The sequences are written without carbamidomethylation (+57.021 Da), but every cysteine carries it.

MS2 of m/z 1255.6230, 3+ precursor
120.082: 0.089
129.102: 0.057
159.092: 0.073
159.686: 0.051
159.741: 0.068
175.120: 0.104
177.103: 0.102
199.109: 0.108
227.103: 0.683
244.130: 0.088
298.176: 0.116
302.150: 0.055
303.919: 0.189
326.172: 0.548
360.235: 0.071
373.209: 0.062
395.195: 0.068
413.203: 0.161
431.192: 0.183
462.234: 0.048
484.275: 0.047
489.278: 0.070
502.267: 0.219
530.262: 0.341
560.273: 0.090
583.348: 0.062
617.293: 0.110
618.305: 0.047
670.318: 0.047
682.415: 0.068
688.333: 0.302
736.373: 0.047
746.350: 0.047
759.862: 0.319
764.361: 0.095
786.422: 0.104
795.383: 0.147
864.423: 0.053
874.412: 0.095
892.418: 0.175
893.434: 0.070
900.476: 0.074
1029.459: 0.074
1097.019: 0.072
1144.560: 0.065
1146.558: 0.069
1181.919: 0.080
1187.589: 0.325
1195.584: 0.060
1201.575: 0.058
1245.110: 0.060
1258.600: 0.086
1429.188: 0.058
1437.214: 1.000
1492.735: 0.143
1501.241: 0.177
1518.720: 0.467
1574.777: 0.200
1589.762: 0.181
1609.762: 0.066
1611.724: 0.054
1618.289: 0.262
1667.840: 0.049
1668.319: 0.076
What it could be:
1. GFPEVSFQPTSVVVVTWESVAPYGGPSSSPAEEGKR 0.90
Precursor mass error: +2.7 ppm
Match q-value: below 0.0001
From protein: Nidogen-1 (Nid1, P10493)
Position in protein: 141-176
Taxon: Mus musculus
Neutral mass: 3763.847 Da
Order taken from the database: G1-F2, P9-V12, V14-V20, P22-Y23, P26-E32, G34-K35
Fragment matches:
120.082	immonium F
159.092	immonium W
175.120	y1
177.103	a2
199.109	internal-PT
227.103	internal-PE
302.150	b3
326.172	internal-PEV
360.235	y3
413.203	internal-PEVS
431.192	b4
462.234	internal-VSFQ
484.275	internal-PTSVV
489.278	y4
502.267	a5
530.262	b5
560.273	internal-PEVSF
583.348	internal-PTSVVV
617.293	b6
688.333	internal-PEVSFQ
746.350	b7-H2O
759.862	y15(2+)
764.361	b7
795.383	y16(2+)
864.423	a8
874.412	b8-H2O
892.418	b8
1144.560	y11
1187.589	y34(3+)
1195.584	y23(2+)
1201.575	y12
1245.110	y24(2+)
1258.600	y13
1437.214	y28(2+)
1492.735	y29-NH3(2+)
1501.241	y29(2+)
1518.720	y15
1574.777	y30(2+)
1589.762	y16
1618.289	y31(2+)
1667.840	y32(2+)

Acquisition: Sample: Mus musculus. The sample was digested using trypsin. Instrument: Q Exactive HF-X, HCD.